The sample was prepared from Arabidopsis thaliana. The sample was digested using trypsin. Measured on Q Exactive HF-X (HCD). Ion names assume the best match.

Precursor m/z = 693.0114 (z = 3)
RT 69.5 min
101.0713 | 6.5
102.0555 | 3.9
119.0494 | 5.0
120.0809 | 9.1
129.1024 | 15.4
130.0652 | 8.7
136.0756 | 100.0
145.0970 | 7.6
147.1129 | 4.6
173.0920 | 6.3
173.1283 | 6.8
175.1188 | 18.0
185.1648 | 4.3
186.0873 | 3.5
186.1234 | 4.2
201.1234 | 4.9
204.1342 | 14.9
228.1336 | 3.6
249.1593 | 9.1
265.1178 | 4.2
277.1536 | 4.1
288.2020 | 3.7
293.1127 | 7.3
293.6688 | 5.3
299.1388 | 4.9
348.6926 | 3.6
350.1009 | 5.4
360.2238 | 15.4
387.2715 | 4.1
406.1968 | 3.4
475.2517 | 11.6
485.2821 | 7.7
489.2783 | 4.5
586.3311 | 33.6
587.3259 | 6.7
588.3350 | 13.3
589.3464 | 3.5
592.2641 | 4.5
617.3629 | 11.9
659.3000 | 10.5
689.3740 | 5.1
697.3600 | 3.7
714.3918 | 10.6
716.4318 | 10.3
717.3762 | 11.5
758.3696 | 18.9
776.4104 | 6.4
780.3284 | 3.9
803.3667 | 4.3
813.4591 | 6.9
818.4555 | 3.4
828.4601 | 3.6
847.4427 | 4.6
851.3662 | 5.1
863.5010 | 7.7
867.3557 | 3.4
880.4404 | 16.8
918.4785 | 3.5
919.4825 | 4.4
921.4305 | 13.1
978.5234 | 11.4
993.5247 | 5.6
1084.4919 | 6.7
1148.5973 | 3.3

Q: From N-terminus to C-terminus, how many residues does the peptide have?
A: Length: 18 residues.

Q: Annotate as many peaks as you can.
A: 147.11 y1; 204.13 y2; 360.22 y4; 475.25 y5; 588.34 y6; 717.38 y7; 880.44 y8; 993.52 y9; 659.30 b6; 758.37 b7; 921.43 b8; 1084.49 b9; 129.10 y1-H2O; 186.12 y2-H2O; 186.09 internal GQ; 228.13 internal QV; 249.16 internal YL-CO; 265.12 internal YE-CO; 277.15 internal YL; 293.11 internal YE; 406.20 internal LYE; 101.07 imm Q; 102.06 imm E; 136.08 imm Y

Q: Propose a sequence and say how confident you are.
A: KDETGQVYYLYEIDGVGK, 0.99

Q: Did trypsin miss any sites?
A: After K1; 1 in total.